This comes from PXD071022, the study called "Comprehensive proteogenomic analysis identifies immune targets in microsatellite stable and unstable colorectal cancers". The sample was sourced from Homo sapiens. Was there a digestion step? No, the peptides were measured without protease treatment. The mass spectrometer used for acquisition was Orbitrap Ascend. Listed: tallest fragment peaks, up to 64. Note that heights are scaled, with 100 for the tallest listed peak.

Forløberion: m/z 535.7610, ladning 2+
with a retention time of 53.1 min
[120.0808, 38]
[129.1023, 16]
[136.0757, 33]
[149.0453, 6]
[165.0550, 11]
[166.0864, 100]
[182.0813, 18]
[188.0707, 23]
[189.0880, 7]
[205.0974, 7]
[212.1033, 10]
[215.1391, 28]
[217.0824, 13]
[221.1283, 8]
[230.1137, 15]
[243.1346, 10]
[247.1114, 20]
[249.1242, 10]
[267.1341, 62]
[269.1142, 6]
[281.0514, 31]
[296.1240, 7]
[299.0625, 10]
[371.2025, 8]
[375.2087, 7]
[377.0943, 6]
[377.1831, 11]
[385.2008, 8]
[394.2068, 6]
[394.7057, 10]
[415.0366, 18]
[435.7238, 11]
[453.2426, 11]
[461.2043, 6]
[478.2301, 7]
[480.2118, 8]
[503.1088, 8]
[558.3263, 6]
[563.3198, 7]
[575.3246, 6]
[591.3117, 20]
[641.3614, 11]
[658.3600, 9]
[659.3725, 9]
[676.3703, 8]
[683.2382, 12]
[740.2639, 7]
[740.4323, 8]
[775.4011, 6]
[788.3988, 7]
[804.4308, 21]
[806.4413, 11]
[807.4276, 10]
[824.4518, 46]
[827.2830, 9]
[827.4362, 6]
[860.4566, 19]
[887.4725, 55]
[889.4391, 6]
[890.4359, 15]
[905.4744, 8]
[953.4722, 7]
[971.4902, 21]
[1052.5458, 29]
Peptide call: KEGYIPSNY (90%)
PTMs: none
Elemental formula: C49H71N11O16
Matched intensity: 12%
Bond coverage: 4 of 8
Source protein: Tyrosine-protein kinase HCK (HCK, P08631)
Peak annotations:
[120.0808, 38] = ?
[129.1023, 16] = ?
[136.0757, 33] = Y immonium
[149.0453, 6] = ?
[165.0550, 11] = ?
[166.0864, 100] = ?
[182.0813, 18] = y1
[188.0707, 23] = ?
[189.0880, 7] = ?
[205.0974, 7] = ?
[212.1033, 10] = ?
[215.1391, 28] = ?
[217.0824, 13] = ?
[221.1283, 8] = ?
[230.1137, 15] = ?
[243.1346, 10] = ?
[247.1114, 20] = ?
[249.1242, 10] = ?
[267.1341, 62] = ?
[269.1142, 6] = ?
[281.0514, 31] = ?
[296.1240, 7] = y2
[299.0625, 10] = ?
[371.2025, 8] = ?
[375.2087, 7] = ?
[377.0943, 6] = ?
[377.1831, 11] = ?
[385.2008, 8] = ?
[394.2068, 6] = ?
[394.7057, 10] = ?
[415.0366, 18] = ?
[435.7238, 11] = ?
[453.2426, 11] = ?
[461.2043, 6] = b4-NH3
[478.2301, 7] = b4
[480.2118, 8] = y4
[503.1088, 8] = ?
[558.3263, 6] = ?
[563.3198, 7] = a5
[575.3246, 6] = ?
[591.3117, 20] = b5
[641.3614, 11] = ?
[658.3600, 9] = ?
[659.3725, 9] = ?
[676.3703, 8] = ?
[683.2382, 12] = ?
[740.2639, 7] = ?
[740.4323, 8] = ?
[775.4011, 6] = b7
[788.3988, 7] = ?
[804.4308, 21] = ?
[806.4413, 11] = ?
[807.4276, 10] = ?
[824.4518, 46] = ?
[827.2830, 9] = ?
[827.4362, 6] = ?
[860.4566, 19] = ?
[887.4725, 55] = ?
[889.4391, 6] = b8
[890.4359, 15] = ?
[905.4744, 8] = ?
[953.4722, 7] = ?
[971.4902, 21] = ?
[1052.5458, 29] = ?
Likely co-fragmented peptide: VM(ox)KSLTQTF (2+), giving 166.0864 = y1, 247.1114 = b2, 267.1341 = y2, 375.2087 = b3, 575.3246 = b5, 676.3703 = b6, 804.4308 = b7, 824.4518 = y7, 905.4744 = b8, 971.4902 = y8